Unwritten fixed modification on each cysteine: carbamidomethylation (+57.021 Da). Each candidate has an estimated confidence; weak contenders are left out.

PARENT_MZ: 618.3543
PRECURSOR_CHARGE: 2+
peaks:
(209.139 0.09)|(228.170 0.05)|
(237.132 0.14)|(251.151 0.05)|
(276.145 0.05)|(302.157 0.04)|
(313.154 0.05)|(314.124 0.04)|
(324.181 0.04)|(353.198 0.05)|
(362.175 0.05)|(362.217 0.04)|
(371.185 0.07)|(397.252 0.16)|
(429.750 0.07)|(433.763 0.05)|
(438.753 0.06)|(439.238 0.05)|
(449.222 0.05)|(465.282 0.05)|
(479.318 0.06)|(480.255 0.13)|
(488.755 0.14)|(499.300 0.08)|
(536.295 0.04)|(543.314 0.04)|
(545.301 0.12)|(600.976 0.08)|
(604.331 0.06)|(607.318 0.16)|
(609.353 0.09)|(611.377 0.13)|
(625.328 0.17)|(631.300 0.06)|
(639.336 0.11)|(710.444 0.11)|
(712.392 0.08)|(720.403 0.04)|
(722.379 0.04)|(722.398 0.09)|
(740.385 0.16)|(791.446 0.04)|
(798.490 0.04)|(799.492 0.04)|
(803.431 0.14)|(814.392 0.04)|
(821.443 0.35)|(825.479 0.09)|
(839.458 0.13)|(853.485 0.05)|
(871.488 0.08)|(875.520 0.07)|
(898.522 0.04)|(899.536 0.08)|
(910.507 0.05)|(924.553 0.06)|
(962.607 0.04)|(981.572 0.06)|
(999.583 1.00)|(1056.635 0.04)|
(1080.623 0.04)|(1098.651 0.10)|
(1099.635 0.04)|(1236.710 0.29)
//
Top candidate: HVTTSVITHLK
Conf.: confident, 99%
Other contenders: none
Mods: none | Elemental formula: C55H94N16O16 | Precursor error: -7.5 ppm | Backbone bonds with an ion: 9 of 10 | From protein: Fibrous sheath-interacting protein 2 (Fsip2, A2ARZ3) | Location: 3466-3476
Interpreted peaks: 999.583 y9, 821.443 b8-H2O, 625.328 b6, 397.252 y3, 607.318 b6-H2O, 237.132 b2, 488.755 b9(2+), 611.377 y5, 839.458 b8, 545.301 b10(2+), 710.444 y6, 1098.651 y10, 209.139 a2, 609.353 precursor-H2O(2+), 981.572 y9-H2O, 439.238 b4, 720.403 b7-H2O, 536.295 b10-H2O(2+), 898.522 y8, 1080.623 y10-H2O

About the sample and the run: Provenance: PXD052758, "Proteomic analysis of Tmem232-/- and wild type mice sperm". The sample comes from Mus musculus. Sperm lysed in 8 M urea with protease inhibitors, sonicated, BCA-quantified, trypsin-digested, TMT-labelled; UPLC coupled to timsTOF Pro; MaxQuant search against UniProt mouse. Experimental condition: material: sperm from caudal epididymis; time: 8 weeks old; multiplexed genotypes: Tmem232 knockout and wild type. The digest was prepared with trypsin. Instrument | timsTOF Pro. Charge deconvolution was applied to those fragments whose charge was readable.